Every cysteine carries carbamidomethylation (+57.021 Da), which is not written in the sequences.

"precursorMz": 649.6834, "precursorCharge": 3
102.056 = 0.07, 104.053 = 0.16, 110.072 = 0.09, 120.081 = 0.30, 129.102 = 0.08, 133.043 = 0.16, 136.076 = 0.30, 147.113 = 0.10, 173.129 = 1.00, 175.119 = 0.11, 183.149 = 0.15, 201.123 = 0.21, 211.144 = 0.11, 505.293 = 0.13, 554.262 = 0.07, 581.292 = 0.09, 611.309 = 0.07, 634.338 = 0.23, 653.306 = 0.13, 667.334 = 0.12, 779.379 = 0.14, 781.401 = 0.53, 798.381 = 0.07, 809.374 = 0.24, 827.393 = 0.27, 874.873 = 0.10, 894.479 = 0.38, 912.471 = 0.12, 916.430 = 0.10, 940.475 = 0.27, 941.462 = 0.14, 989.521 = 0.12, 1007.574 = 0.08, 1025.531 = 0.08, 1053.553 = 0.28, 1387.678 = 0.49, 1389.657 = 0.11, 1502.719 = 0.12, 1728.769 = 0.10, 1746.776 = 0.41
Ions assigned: 102.056 is imm. E | 104.053 is imm. M | 120.081 is imm. F | 129.102 is y1-H2O | 147.113 is y1 | 505.293 is y4 | 611.309 is b5 | 634.338 is y5 | 781.401 is y6 | 809.374 is b7-H2O | 827.393 is b7 | 894.479 is y7 | 940.475 is b8 | 1007.574 is y8 | 1053.553 is b9
Potential peptides: {"DRPIEESLLLFEAMRK": 0.99}
Modifications: none
Formula: C86H143N23O26S
Calculated monoisotopic mass: 1946.0295 Da
Error: -0.6 ppm
Explained intensity: 41%
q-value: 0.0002
Precursor neutral mass: 1946.028 Da

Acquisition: Sample species: Rattus norvegicus. Recorded for this sample: material: primary hippocampal neurons, immunoprecipitate; time: 10 days in vitro. For digestion, trypsin was used. The instrument in this experiment was Q Exactive HF-X. These are deconvoluted peaks, so an ion of higher charge, the precursor included, can appear at its 1+ m/z.